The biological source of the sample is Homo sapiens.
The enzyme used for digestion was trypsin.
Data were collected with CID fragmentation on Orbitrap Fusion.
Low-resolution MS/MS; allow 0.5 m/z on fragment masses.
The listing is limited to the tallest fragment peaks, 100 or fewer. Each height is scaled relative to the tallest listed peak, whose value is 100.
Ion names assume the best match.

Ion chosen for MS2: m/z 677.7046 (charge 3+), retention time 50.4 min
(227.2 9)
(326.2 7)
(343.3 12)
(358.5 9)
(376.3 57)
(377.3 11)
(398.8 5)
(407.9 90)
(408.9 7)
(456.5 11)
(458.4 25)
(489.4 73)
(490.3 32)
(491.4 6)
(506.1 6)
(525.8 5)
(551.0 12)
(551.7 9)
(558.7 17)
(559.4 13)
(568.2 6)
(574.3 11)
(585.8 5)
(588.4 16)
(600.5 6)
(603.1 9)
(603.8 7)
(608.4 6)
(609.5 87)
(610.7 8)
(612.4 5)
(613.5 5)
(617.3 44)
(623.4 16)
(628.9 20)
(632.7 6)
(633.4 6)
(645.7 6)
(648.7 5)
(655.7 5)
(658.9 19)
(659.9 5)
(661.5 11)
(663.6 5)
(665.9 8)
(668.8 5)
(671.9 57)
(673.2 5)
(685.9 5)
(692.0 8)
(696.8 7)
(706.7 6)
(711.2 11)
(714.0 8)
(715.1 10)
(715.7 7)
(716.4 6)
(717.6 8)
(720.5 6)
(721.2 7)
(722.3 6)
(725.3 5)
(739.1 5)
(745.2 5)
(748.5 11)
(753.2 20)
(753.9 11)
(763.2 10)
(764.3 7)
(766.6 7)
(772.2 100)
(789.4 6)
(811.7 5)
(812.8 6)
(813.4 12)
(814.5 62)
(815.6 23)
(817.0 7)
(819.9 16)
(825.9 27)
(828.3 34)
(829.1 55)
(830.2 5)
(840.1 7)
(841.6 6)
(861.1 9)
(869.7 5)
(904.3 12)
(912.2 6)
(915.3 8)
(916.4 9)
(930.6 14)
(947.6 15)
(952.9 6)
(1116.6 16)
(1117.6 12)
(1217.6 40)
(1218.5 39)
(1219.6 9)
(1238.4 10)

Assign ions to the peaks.
376.3 (y1), 489.4 (y2), 588.4 (y3), 717.6 (y4), 814.5 (y5), 407.9 (y5++), 458.4 (y6++), 551.7 (y7++), 1116.6 (b6), 558.7 (b6++), 1217.6 (b7), 609.5 (b7++), 772.2 (b10++), 828.3 (b11++), 671.9 (p-H2O+++), 377.3 (y1 iso1), 490.3 (y2 iso1), 815.6 (y5 iso1), 1117.6 (b6 iso1), 1218.5 (b7 iso1)

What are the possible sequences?
(tmt)-SYTYWWTPEVIK(tmt)
P(correct): 0.99